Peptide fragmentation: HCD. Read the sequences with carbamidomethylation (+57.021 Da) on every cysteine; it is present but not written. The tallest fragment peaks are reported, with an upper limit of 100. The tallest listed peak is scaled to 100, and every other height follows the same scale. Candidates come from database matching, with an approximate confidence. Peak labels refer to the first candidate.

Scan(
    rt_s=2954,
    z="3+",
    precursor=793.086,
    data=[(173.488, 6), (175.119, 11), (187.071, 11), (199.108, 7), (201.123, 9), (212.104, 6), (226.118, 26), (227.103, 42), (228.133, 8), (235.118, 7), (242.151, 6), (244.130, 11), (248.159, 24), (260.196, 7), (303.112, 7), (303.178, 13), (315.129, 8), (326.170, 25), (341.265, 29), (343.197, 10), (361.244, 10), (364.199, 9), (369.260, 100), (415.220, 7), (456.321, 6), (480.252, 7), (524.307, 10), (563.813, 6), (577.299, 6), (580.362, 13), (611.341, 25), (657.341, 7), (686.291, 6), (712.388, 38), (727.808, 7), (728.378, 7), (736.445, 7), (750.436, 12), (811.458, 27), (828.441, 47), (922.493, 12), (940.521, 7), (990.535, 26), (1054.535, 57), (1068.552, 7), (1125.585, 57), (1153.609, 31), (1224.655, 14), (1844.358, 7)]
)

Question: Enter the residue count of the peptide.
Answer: Number of residues: 21.

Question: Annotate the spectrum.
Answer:
248.159: y2 +TK
361.244: y3 +L
524.307: y4 +Y
611.341: y5 +S
712.388: y6 +T
811.458: y7 +V
1068.552: y9 +EQ
1125.585: y10 +G
1224.655: y11 +V
369.260: b3 +RLV
580.362: b5 +PN
364.199: b6^2 +M(ox)
828.441: b7 +T
1054.535: b9 +PE
1153.609: b10 +V
577.299: b10^2
922.493: y8-NH3
990.535: b9-CH4SO
341.265: a3
187.071: GE internal
199.108: TP internal
201.123: VT internal
212.104: PN internal
227.103: PE internal
228.133: QV internal
315.129: GEQ internal
326.170: PEV internal

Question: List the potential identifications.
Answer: RLVPNM(ox)TPEVVGEQVTSYLTK, probability 99%

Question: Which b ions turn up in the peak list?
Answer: b3, b5, b6, b7, b9 and b10.

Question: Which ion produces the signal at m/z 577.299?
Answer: The peak at m/z 577.299 is b10^2: the first 10 residues (RLVPNMTPEV), charge 2+.

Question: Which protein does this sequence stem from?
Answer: Cytosolic non-specific dipeptidase (CNDP2, Q96KP4), residues 343 to 363.

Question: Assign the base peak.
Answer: The signal at m/z 369.260 corresponds to b3, namely the first 3 residues (RLV), charge 1+.